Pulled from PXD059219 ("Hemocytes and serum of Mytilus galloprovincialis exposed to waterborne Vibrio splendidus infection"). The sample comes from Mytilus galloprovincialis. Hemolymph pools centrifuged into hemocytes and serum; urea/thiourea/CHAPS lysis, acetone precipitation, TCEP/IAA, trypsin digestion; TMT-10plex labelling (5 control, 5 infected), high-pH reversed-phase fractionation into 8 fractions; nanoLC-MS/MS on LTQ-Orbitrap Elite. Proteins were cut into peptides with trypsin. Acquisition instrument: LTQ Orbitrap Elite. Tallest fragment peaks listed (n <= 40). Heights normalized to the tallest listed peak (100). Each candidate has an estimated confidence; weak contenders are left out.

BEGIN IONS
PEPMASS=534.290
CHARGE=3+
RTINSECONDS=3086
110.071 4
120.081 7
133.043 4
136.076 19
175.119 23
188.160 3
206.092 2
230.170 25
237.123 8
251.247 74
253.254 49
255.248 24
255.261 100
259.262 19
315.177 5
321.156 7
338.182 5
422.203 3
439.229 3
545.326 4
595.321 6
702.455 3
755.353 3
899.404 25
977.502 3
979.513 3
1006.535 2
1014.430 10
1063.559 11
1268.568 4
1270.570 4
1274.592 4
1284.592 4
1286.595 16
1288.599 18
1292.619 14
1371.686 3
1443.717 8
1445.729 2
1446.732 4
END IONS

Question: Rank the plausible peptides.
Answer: {"(+229.16)-K(+229.16)DGSC(+57.02)GVTYR": "secure"}

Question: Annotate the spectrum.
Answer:
230.170 → intact tag
899.404 → y8
175.119 → y1
136.076 → imm(Y)
1063.559 → b6
1014.430 → y9
321.156 → y2-NH3
595.321 → y5
338.182 → y2
133.043 → imm(C(cam))
702.455 → b2
755.353 → y6
422.203 → y3-NH3
439.229 → y3
1006.535 → b5

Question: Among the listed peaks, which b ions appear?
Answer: b2, b5 and b6.

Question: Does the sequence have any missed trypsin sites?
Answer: 1 (after K1).